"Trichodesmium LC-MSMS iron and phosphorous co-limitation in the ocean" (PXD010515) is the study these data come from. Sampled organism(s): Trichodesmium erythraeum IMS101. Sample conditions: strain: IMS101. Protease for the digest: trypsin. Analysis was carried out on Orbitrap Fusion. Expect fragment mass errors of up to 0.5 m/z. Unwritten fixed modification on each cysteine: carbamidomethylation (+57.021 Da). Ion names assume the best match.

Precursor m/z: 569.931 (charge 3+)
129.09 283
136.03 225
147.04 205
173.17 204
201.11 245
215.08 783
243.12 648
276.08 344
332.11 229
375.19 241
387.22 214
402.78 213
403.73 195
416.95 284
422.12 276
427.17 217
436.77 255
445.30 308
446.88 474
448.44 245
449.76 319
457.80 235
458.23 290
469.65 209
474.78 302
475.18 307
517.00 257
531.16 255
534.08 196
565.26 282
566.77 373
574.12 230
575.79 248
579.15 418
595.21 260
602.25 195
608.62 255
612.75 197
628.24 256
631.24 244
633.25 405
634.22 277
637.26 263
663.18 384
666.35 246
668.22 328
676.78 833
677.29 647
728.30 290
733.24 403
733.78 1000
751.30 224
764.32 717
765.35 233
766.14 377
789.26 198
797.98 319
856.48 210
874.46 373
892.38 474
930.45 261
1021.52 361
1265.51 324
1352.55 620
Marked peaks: {"y1 +K": 147.04, "y2 +E": 276.08, "y4 +EE": 534.08, "y5 +E": 663.18, "y5(2+)": 332.11, "y6 +T": 764.32, "y7 +K": 892.38, "y7(2+)": 446.88, "y8 +E": 1021.52, "y9(2+) +E": 575.79, "y10 +D": 1265.51, "y10(2+)": 633.25, "y11 +S": 1352.55, "y11(2+)": 676.78, "y12(2+) +I": 733.78, "y13(2+) +E": 797.98, "b2 +LE": 243.12, "y1-18": 129.09, "y3-18": 387.22, "a2": 215.08, "y6 13C": 765.35}
Call: LEISDEEKTEEEEK, 0.99
Mods: none; Molecular formula: C70H114N16O33; Matched intensity: 44%; Bond coverage: 12 of 13; Protein match: DUF4340 domain-containing protein (Tery_2806, Q110U2); Protein positions: 186-199; Neutral mass: 1706.771 Da; Order not fixed by the main ion series: none